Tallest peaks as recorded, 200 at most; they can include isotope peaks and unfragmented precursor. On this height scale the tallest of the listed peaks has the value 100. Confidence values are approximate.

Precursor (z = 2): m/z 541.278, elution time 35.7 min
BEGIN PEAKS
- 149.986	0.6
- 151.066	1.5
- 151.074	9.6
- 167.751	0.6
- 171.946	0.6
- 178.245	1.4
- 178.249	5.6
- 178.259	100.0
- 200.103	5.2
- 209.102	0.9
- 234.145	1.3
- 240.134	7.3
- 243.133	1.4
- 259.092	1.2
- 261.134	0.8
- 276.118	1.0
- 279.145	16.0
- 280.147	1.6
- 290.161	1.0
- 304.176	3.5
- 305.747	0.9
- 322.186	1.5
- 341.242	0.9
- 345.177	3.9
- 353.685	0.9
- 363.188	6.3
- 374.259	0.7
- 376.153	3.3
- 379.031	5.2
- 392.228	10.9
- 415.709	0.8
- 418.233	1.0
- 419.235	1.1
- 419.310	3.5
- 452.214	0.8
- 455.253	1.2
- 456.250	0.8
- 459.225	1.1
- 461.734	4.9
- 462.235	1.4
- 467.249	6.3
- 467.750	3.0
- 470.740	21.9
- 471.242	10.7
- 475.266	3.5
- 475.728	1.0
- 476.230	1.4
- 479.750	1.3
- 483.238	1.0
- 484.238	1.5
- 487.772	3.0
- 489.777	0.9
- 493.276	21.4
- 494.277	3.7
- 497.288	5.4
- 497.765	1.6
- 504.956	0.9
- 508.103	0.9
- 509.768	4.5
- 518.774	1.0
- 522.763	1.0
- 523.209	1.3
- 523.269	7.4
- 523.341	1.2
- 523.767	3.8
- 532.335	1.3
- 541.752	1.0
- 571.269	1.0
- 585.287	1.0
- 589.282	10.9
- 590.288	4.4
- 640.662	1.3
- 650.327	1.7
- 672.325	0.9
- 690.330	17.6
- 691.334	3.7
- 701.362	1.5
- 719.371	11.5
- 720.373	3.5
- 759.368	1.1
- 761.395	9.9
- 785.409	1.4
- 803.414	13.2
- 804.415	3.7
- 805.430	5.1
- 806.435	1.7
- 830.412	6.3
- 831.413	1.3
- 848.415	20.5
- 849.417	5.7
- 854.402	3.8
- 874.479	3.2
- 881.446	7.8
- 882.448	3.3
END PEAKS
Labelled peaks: y2+ +KS 234.145 | y3+ +E 363.188 | y5+ +PE 589.282 | y6+ +T 690.330 | y7+ +L 803.414 | y8++ +H 470.740 | b2+ +[+42.0106]-VH 279.145 | b3+ +L 392.228 | b4+ +T 493.276 | b6+ +PE 719.371 | b7+ +E 848.415 | y3-H2O+ 345.177 | y5-H2O+ 571.269 | y6-H2O+ 672.325 | y7-H2O+ 785.409 | y8-H2O++ 461.734 | b2-H2O+ 261.134 | b4-H2O+ 475.266 | b6-H2O+ 701.362 | b7-H2O++ 415.709 | b8-H2O++ 479.750 | int(EE) 259.092 | int(PEEK) 484.238 | b2+ isotope 280.147 | y8-H2O++ isotope 462.235 | y8++ isotope 471.242 | b4+ isotope 494.277 | y5+ isotope 590.288 | y6+ isotope 691.334 | b6+ isotope 720.373 | y7+ isotope 804.415 | b7+ isotope 849.417
Suggested sequence: [+42.0106]-VHLTPEEKS 99%
Molecular formula: C47H76N12O17 | Theoretical neutral mass: 1080.5451 Da | Matched intensity: 45% | Backbone bonds with an ion: 6 of 8 | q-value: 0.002 | Protein match: Hemoglobin subunit beta (HBB, P68871) | Protein positions: 2-10 | Organism: Homo sapiens | Precursor neutral mass: 1080.541 Da

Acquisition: The sample is from Homo sapiens. Recorded for this sample: material: brain tumor tissue; clinical group: medulloblastoma; extract: HLA class I immunoprecipitation (W6/32). The peptides were not produced by a protease digestion step. The fragmentation method was CID, and the measurements were made on Orbitrap Fusion Lumos.